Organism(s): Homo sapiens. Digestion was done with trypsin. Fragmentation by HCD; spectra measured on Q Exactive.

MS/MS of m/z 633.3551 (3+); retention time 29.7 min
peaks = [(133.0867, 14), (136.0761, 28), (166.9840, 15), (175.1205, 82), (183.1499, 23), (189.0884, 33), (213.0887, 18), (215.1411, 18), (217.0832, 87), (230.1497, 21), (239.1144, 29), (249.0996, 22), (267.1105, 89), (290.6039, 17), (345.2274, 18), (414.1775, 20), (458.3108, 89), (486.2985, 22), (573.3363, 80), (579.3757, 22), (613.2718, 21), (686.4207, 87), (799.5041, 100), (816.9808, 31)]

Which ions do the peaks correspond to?
- 175.1205: y1 +R
- 345.2274: y3 +VA
- 458.3108: y4 +I
- 573.3363: y5 +D
- 686.4207: y6 +L
- 799.5041: y7 +L
- 267.1105: b2 +HE
- 414.1775: b3 +F
- 613.2718: b5 +QA
- 249.0996: b2-H2O
- 239.1144: a2
- 230.1497: int TK

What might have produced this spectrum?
{"HEFQAETKKLLDIVAR": "99%"}